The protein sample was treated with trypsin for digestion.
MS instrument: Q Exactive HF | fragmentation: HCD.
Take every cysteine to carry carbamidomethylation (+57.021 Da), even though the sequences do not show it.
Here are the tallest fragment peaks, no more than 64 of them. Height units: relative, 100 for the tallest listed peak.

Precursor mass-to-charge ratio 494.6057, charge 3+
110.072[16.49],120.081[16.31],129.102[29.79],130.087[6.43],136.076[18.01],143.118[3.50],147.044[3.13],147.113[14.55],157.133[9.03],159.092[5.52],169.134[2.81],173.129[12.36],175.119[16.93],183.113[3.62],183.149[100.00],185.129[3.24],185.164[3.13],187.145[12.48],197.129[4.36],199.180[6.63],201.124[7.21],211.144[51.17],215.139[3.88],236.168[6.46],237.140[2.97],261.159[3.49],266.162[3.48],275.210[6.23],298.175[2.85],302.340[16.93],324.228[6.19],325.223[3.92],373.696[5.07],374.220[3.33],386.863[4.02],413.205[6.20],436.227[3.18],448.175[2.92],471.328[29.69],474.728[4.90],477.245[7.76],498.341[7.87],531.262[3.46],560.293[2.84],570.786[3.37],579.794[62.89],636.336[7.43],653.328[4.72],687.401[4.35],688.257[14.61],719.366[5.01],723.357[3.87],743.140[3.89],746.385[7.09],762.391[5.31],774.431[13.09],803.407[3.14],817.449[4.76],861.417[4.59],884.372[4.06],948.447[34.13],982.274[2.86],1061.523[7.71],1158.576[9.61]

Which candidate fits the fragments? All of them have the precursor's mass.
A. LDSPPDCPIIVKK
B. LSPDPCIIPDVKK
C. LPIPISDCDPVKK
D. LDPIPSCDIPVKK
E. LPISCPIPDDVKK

Answer: C
Matches (b and y ions) = 3 for A, 5 for B, 16 for C, 4 for D and 7 for E.

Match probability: 0.99
Marked peaks: {"183.149": "a2+", "579.794": "y10++", "211.144": "b2+", "948.447": "y8+", "129.102": "y1-H2O+", "471.328": "y4+", "688.257": "int(PISDCD)", "147.113": "y1+", "173.129": "int(IS-CO)", "1158.576": "y10+", "1061.523": "y9+", "636.336": "y11++", "201.124": "int(IS)", "746.385": "y6+", "236.168": "y4++", "130.087": "y1-NH3+", "275.210": "y2+", "413.205": "int(PISD)", "324.228": "b3+", "373.696": "y6++", "474.728": "y8++", "861.417": "y7+", "197.129": "int(PV)", "386.863": "y10+++", "325.223": "int(PVK)", "183.113": "int(IS-H2O)", "531.262": "y9++", "570.786": "y10-H2O++", "298.175": "int(PIS)", "169.134": "int(PV-CO)"}